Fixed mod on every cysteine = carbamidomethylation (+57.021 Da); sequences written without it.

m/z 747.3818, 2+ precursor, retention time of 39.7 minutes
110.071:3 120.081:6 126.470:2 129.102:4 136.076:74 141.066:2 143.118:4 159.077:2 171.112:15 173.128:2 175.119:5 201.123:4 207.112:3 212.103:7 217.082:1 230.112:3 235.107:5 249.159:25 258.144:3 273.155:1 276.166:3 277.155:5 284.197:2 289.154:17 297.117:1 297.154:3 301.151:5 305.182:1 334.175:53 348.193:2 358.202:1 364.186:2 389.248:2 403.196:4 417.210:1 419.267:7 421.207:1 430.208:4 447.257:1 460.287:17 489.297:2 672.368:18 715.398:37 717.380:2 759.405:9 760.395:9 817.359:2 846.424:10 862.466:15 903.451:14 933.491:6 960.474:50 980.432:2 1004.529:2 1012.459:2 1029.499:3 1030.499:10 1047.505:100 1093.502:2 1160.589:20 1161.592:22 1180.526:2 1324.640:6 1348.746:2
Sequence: VAYISGGSSPDALTR
Reliability: 99%
Modified residues: none
Formula: C64H104N18O23
Error: -2.1 ppm
Explained intensity: 74%
From protein: Uncharacterized protein (SMACR_07019, A0A8S8ZTG9)
Stretches of unproven order: V1-A2, P10-D11
Interpreted peaks:
175.119	y(1)
276.166	y(2)
389.248	y(3)
460.287	y(4)
672.368	y(6)
759.405	y(7)
846.424	y(8)
903.451	y(9)
960.474	y(10)
1047.505	y(11)
1160.589	y(12)
171.112	b(2)
334.175	b(3)
447.257	b(4)
1029.499	y(11)-H2O
143.118	a(2)
419.267	a(4)
173.128	internal-IS-CO
201.123	internal-IS
207.112	internal-AY-CO
235.107	internal-AY
249.159	internal-YI-CO
258.144	internal-ISG
277.155	internal-YI
348.193	internal-AYI
364.186	internal-YIS
421.207	internal-YISG
136.076	imm Y
1161.592	y(12) M+1

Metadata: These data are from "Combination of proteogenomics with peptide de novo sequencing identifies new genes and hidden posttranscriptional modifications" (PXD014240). The sample was taken from Sordaria macrospora. Recorded for this sample: strain: R19027 (wild type); genotype: wild type; genome: PRJNA391581; material: mycelium; time: 7 days; medium: BMM liquid medium; method: trypsin digestion, pH 8. The protease here was trypsin.